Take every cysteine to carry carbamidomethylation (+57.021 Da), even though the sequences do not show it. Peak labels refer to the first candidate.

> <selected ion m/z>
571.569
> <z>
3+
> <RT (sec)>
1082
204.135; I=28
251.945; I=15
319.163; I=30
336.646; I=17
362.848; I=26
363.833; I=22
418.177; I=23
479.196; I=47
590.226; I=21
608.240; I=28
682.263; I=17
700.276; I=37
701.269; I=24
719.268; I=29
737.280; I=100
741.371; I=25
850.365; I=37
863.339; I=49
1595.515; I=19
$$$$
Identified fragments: y2 (204.14) | y3 (319.16) | y4 (479.20) | y5 (608.24) | y6 (737.28) | y7 (850.37) | b6 (700.28) | b7 (863.34) | y5-H2O (590.23) | y6-H2O (719.27) | b6-H2O (682.26)
Ranking:
* VDHSTCYLEECDGK [firm]
Monoisotopic mass: 1711.6818 Da; Intensity explained: 71%; Cleavages seen: 7 of 13; Observed mass: 1711.685 Da; Residues the ladder does not order: V1-C6, G13-K14

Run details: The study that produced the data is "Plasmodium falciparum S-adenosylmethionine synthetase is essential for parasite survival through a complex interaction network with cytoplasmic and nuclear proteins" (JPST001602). Conditions of this sample: organism: Plasmodium falciparum; strain: NF54; extract: streptavidin pull-down of biotinylated proteins; method: nanoLC-MS/MS Orbitrap Exploris 480 DDA positive mode. The protein sample was treated with trypsin for digestion. Fragmentation: HCD.